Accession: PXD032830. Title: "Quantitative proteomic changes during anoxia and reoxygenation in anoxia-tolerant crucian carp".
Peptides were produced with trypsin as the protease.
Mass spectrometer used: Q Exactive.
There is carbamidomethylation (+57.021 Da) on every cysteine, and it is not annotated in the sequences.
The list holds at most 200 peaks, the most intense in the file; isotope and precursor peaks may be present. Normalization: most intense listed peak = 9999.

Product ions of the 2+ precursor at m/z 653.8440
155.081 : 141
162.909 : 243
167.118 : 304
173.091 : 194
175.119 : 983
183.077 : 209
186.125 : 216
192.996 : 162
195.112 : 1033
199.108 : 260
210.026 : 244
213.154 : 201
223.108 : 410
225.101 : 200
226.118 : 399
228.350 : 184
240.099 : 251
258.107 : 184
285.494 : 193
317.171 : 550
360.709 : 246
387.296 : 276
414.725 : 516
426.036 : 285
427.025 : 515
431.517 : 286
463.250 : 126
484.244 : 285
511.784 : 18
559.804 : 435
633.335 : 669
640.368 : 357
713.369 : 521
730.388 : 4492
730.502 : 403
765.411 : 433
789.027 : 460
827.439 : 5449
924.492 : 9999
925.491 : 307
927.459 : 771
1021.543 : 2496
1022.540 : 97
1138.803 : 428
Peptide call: STPPPPPPPTYR - 0.99
PTMs: none; Elemental formula: C61H91N15O17; Monoisotopic mass: 1305.6717 Da; Mass error: +1.3 ppm; Intensity explained: 73%; Backbone bonds with an ion: 7 of 11; Precursor neutral mass: 1305.673 Da
Peak labels:
| m/z | ion |
|---|---|
| 167.118 | internal PP-CO |
| 175.119 | y1 |
| 195.112 | internal PP |
| 199.108 | internal TP |
| 559.804 | y10++ |
| 633.335 | y5 |
| 730.388 | y6 |
| 827.439 | y7 |
| 924.492 | y8 |
| 925.491 | y8 isotope |
| 1021.543 | y9 |
| 1022.540 | y9 isotope |